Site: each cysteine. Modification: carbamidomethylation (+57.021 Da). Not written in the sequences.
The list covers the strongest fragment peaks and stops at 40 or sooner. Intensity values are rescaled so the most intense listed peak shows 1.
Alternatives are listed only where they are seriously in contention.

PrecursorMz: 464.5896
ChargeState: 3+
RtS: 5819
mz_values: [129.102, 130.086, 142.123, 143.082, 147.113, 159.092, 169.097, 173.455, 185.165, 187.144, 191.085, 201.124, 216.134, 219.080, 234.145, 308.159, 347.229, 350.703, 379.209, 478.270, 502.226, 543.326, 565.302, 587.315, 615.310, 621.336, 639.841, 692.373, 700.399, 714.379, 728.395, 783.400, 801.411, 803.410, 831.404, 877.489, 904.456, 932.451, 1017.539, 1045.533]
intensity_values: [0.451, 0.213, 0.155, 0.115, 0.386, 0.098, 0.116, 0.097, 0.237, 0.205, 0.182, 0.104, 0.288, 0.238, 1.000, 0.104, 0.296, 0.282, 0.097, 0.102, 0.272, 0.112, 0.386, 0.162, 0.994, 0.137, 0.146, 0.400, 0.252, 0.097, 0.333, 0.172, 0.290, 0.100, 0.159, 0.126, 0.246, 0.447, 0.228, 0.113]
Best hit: LTERDIVSMISK
Certainty: 50%
Alternatives: LTERDLVSMISK (50%)
Ions assigned, taking the likeliest candidate: y1-H2O = 129.102, y1-NH3 = 130.086, y1 = 147.113, a2 = 187.144, int(SM-CO) = 191.085, int(IS) = 201.124, y2-H2O = 216.134, int(SM) = 219.080, y2 = 234.145, b5(2+) = 308.159, y3 = 347.229, y4 = 478.270, int(TERD) = 502.226, y5 = 565.302, a5 = 587.315, b5 = 615.310, y11(2+) = 639.841, a6 = 700.399, b6 = 728.395, a9 = 1017.539, b9 = 1045.533

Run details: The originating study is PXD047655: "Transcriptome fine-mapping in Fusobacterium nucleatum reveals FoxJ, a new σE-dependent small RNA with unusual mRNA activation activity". The sample was prepared from Fusobacterium nucleatum subsp. nucleatum ATCC 23726. Conditions of this sample: strain: ATCC 23726; material: cells; genome: NZ_CP028109.1. Cleavage enzyme: trypsin. The fragmentation method was HCD, and the measurements were made on Orbitrap Fusion.